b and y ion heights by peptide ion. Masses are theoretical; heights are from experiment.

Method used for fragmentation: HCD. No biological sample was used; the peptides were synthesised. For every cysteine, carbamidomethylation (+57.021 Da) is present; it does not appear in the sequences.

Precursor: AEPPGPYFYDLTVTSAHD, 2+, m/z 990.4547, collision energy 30
201.0870 Th, 2 <b2+>
271.1037 Th, 18 <y2+>
298.1397 Th, 1 <b3+>
342.1408 Th, 4 <y3+>
429.1729 Th, 4 <y4+>
452.2140 Th, 1 <b5+>
530.2205 Th, 5 <y5+>
629.2889 Th, 1 <y6+>
730.3366 Th, 2 <y7+>
764.8514 Th, 2 <y13++>
841.8885 Th, 10 <y15++>
843.4207 Th, 3 <y8+>
890.4149 Th, 100 <y16++>
958.4476 Th, 3 <y9+>
1121.5110 Th, 3 <y10+>
1268.5793 Th, 2 <y11+>
1351.6205 Th, 2 <b12+>
1528.6954 Th, 2 <y13+>
1585.7169 Th, 2 <y14+>
1682.7697 Th, 2 <y15+>

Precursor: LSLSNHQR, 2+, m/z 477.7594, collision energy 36
175.1190 Th, 39 <y1+>
201.1234 Th, 31 <b2+>
277.6433 Th, 9 <y4++>
303.1775 Th, 17 <y2+>
321.1593 Th, 30 <y5++>
377.7014 Th, 14 <y6++>
421.2174 Th, 15 <y7++>
440.2365 Th, 21 <y3+>
554.2794 Th, 29 <y4+>
641.3114 Th, 100 <y5+>
754.3954 Th, 39 <y6+>
841.4275 Th, 48 <y7+>

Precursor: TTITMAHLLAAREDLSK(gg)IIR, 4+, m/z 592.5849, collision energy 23
203.1026 Th, 16 <b2+>
316.1867 Th, 1 <b3+>
417.2344 Th, 1 <b4+>
607.3549 Th, 3 <y15+++>
651.0350 Th, 6 <y16+++>
684.7176 Th, 36 <y17+++>
693.3966 Th, 3 <y11++>
722.4123 Th, 100 <y18+++>
749.9387 Th, 3 <y12++>
756.0948 Th, 11 <y19+++>
762.8956 Th, 1 <b14++>
806.4807 Th, 3 <y13++>